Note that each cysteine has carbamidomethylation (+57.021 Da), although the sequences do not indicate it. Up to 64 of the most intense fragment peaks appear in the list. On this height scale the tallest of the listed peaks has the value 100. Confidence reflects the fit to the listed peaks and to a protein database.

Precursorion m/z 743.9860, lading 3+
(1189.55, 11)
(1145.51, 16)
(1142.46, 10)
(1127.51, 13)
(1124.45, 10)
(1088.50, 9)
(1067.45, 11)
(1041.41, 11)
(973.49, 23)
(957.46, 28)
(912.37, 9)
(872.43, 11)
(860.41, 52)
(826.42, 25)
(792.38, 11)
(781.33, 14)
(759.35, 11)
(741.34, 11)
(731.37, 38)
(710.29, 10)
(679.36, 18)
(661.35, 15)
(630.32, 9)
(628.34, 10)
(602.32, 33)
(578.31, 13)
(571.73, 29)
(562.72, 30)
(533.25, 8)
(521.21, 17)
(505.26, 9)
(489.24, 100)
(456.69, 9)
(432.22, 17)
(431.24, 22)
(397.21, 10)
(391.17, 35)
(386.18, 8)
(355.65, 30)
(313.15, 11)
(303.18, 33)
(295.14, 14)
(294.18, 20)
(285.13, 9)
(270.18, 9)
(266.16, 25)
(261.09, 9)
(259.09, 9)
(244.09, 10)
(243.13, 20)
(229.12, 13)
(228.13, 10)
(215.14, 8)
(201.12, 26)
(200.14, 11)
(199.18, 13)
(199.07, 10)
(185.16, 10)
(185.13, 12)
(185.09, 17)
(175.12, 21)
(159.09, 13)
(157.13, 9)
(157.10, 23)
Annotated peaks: y2 +KF = 294.18, y3 +H = 431.24, y4 +F = 578.31, y5 +T = 679.36, y6 +F = 826.42, y7 +M = 957.46, y8 +M = 1088.50, y9 +T = 1189.55, b2 +PS = 185.09, b3 +Q = 313.15, b6 +MEH = 710.29, b6²⁺ = 355.65, b7 +A = 781.33, b7²⁺ = 391.17, b8 +M = 912.37, b8²⁺ = 456.69, b9 +E = 1041.41, b9²⁺ = 521.21, b10 +T = 1142.46, b10²⁺ = 571.73, y5-H2O = 661.35, b3-H2O = 295.14, b10-H2O = 1124.45, b10-H2O²⁺ = 562.72, a2 = 157.10, internal TFH = 386.18, internal FTFH = 533.25
Peptide call: PSQMEHAMETMMFTFHKF (99%)
Modifications: none; Molecular formula: C99H144N24O27S4; Mass error: -6.9 ppm; Protein's organism: Homo sapiens; Observed mass: 2228.936 Da; Residues whose order the peaks leave open: P1-S2, M4-H6, K17-F18

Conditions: The sample was prepared from Homo sapiens. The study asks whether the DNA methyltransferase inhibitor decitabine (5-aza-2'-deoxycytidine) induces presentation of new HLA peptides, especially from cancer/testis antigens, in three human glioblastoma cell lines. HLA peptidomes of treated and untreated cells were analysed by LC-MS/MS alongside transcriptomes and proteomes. Sample details: material: glioblastoma cell line cells. The fragmentation method was HCD.